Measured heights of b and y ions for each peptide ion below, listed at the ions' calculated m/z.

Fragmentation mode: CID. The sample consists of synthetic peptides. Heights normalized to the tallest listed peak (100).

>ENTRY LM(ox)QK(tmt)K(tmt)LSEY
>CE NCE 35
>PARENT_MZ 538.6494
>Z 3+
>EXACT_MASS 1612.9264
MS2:
182.081/8% y1
261.127/4% b2
311.124/7% y2
373.725/13% b4^2
389.185/2% b3
398.156/16% y3
434.753/15% y5^2
511.240/25% y4
552.354/49% b5^2
608.896/100% b6^2
613.381/12% y6^2
652.412/63% b7^2
677.411/60% y7^2
716.934/21% b8^2
750.928/7% y8^2
868.498/8% y5

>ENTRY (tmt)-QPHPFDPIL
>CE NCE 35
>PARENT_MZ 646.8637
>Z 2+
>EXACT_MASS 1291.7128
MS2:
245.186/2% y2
342.239/28% y3
345.200/3% b4^2
358.229/12% b1
418.734/8% b5^2
455.282/2% b2
457.266/10% y4
468.253/2% y8^2
476.248/100% b6^2
524.774/45% b7^2
581.316/86% b8^2
592.340/71% b3
604.334/2% y5
689.393/1% b4
701.387/35% y6
836.462/21% b5
935.499/7% y8
951.489/86% b6

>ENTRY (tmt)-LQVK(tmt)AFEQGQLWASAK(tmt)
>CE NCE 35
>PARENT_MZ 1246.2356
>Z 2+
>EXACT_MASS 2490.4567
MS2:
376.276/21% y1
447.313/24% y2
471.313/25% b2
534.345/51% y3
570.381/19% b3
605.382/51% y4
673.867/4% y10^2
701.927/8% b8^2
747.401/2% y11^2
791.461/74% y5
794.467/41% b10^2
851.009/44% b11^2
904.545/47% y6
927.639/93% b4
944.048/22% b12^2
961.549/25% y13^2
979.567/42% b13^2
998.676/60% b5
1011.083/22% y14^2
1023.083/16% b14^2
1032.604/20% y7
1058.601/11% b15^2
1075.112/68% y15^2
1089.625/87% y8
1145.745/70% b6
1217.684/78% y9
1274.787/100% b7
1346.727/57% y10
1402.846/82% b8
1459.867/26% b9
1493.795/85% y11
1564.832/95% y12
1587.926/75% b10
1701.010/91% b11
1887.089/79% b12
1922.090/49% y13
1958.126/80% b13